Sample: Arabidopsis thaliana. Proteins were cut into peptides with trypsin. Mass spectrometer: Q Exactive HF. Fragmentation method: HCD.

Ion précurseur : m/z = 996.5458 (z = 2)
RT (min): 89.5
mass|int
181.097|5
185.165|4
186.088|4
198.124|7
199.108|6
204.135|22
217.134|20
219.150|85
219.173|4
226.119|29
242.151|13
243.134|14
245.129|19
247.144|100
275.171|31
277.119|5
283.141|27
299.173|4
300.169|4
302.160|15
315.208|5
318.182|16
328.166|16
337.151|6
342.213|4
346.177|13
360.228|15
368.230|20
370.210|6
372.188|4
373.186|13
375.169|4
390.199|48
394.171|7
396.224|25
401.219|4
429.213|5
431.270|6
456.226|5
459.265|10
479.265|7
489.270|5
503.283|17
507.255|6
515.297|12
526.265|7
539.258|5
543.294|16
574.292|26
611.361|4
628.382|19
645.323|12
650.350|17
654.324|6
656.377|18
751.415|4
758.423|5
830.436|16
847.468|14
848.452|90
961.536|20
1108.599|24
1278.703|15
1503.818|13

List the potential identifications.
FVIEPQGLFLPTFLN[+0.9840]AGK
Estimated probability: 0.99

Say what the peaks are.
181.097 [internal-PT-H2O]; 186.088 [internal-QG]; 198.124 [internal-PQ-CO]; 199.108 [internal-PT]; 204.135 [y2]; 219.150 [a2]; 226.119 [internal-PQ]; 243.134 [internal-IE]; 247.144 [b2]; 275.171 [y3]; 283.141 [internal-PQG]; 299.173 [internal-QGL]; 318.182 [internal-GLF]; 328.166 [internal-PTF-H2O]; 342.213 [b3-H2O]; 346.177 [internal-PTF]; 360.228 [b3]; 372.188 [y4-H2O]; 390.199 [y4]; 396.224 [internal-PQGL]; 489.270 [b4]; 503.283 [y5]; 543.294 [internal-PQGLF]; 645.323 [internal-PTFLN[+0.9840]A]; 650.350 [y6]; 656.377 [internal-PQGLFL]; 830.436 [y8-H2O]; 848.452 [y8]; 961.536 [y9]; 1108.599 [y10]; 1278.703 [y12]; 1503.818 [y14]